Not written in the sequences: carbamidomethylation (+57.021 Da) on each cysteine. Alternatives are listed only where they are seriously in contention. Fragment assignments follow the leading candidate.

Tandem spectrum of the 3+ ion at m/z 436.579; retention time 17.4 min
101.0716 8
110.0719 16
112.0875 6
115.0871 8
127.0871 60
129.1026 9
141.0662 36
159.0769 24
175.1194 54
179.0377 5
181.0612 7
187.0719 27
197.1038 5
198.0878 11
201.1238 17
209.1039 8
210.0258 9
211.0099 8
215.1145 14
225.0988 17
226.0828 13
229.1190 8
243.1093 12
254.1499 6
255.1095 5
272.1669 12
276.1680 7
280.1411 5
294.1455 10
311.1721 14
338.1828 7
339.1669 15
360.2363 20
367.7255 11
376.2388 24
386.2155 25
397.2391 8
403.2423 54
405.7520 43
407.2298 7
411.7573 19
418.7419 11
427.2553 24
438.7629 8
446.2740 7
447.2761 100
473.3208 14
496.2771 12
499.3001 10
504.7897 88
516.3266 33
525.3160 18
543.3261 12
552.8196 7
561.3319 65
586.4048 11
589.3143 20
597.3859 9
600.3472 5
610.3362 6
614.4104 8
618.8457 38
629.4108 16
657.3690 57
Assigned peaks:
110.0719 H immonium
112.0875 R-NH3 immonium
159.0769 a2
175.1194 y1
187.0719 b2
201.1238 internal DL-CO
209.1039 internal AH
229.1190 internal DL
280.1411 internal AAH
367.7255 y6-NH3^2
376.2388 y6^2
403.2423 y7-NH3^2
411.7573 y7^2
438.7629 y8-NH3^2
447.2761 y8^2
496.2771 y9-NH3^2
504.7897 y9^2
552.8196 y10-NH3^2
561.3319 y10^2
597.3859 y5-NH3
610.3362 y11-NH3^2
614.4104 y5
618.8457 y11^2
Top hit: ADLDAAHAIVRR, probability 99%
Matched intensity: 49%
Bond coverage: 8 of 11
Source protein: 5-methyltetrahydropteroyltriglutamate--homocysteine methyltransferase (metE, A0A0S4KPR4)
Residues the ladder does not order: A8-R11

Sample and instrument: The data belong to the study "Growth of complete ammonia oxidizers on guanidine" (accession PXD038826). Origin (species): Candidatus Nitrospira inopinata. Protease: trypsin. The instrument in this experiment was Q Exactive HF; ions were fragmented by HCD.